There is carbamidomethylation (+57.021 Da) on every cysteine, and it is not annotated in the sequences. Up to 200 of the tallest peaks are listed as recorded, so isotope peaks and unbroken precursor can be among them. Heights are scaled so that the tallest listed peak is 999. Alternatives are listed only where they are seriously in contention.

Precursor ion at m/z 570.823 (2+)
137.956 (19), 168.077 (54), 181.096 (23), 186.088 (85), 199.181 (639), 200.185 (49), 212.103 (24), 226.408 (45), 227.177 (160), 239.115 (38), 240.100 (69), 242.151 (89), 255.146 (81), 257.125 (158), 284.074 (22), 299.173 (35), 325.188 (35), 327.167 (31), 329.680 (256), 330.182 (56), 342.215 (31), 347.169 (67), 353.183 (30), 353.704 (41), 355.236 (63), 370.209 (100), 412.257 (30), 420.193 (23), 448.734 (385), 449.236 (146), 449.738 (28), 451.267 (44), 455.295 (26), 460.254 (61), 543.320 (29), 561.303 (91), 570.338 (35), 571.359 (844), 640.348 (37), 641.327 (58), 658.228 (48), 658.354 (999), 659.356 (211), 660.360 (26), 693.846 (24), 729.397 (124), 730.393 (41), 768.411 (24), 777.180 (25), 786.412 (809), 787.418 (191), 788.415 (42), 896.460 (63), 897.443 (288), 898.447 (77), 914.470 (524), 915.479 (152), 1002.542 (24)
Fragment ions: y3 = 347.17, y4 = 460.25, y5 = 561.30, y6 = 658.35, y6^2 = 329.68, y7 = 729.40, y8 = 786.41, y9 = 914.47, b2 = 227.18, b3 = 355.24, b4 = 412.26, y6-H2O = 640.35, y6-NH3 = 641.33, y8-H2O = 768.41, y9-H2O = 896.46, y9-NH3 = 897.44, y9-H2O^2 = 448.73, a2 = 199.18, internal QG = 186.09, internal IQ = 242.15, internal QGA = 257.13, internal IQG = 299.17, internal GAPT = 327.17, internal IQGA = 370.21, a2 M+1 = 200.19, y6^2 M+1 = 330.18, y9-H2O^2 M+1 = 449.24, y9-H2O^2 M+2 = 449.74, y6 M+1 = 659.36, y6 M+2 = 660.36, y8 M+1 = 787.42, y8 M+2 = 788.42, y9-NH3 M+1 = 898.45, y9 M+1 = 915.48
Best candidate: LIQGAPTIRGD
Chance of being right: 99%
PTMs: none; Elemental formula: C49H85N15O16; Monoisotopic mass: 1139.6299 Da; Cleavages seen: 7 of 10; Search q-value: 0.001; Source protein: Insulin-like growth factor-binding protein 2 (IGFBP2, P18065); Location: 293-303; Species: Homo sapiens; Observed mass: 1139.631 Da; Residues the ladder does not order: R9-D11

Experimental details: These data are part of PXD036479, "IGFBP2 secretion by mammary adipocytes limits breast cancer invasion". The material is from Homo sapiens. Sample details: material: conditioned medium; extract: GFP-trap immunoprecipitation after DTBP cross-linking. Digestion protease: trypsin. Instrument = Q Exactive HF; fragmentation = HCD.